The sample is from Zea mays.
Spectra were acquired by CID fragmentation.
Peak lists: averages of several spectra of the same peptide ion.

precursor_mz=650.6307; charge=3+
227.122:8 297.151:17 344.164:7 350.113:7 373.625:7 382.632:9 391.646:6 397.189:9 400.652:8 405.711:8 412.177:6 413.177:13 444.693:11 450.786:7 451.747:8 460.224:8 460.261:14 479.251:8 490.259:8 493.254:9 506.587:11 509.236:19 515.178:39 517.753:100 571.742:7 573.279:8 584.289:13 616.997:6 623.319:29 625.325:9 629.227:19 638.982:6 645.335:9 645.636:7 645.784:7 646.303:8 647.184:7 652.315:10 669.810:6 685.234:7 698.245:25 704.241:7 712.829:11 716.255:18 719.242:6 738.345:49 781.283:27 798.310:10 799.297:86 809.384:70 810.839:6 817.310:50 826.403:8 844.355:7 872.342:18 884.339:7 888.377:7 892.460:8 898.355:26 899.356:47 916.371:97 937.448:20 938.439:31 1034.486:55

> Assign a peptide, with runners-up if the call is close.
DDHFNSTVPQADYVWR
Match confidence: 0.99

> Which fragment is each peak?
* 297.15 = internal-PQA
* 344.16 = y2-NH3
* 350.11 = b3-H2O
* 400.65 = b7-NH3²⁺
* 412.18 = internal-PQAD
* 460.22 = y7-H2O²⁺
* 460.26 = y3
* 509.24 = y8-NH3²⁺
* 515.18 = b4
* 517.75 = y8²⁺
* 623.32 = y4
* 629.23 = b5
* 652.32 = y11-H2O²⁺
* 698.25 = b6-H2O
* 716.26 = b6
* 738.35 = y5
* 799.30 = b7-H2O
* 809.38 = y6
* 817.31 = b7
* 888.38 = b15²⁺
* 898.36 = b8-H2O
* 899.36 = b8-NH3
* 916.37 = b8
* 937.45 = y7
* 1034.49 = y8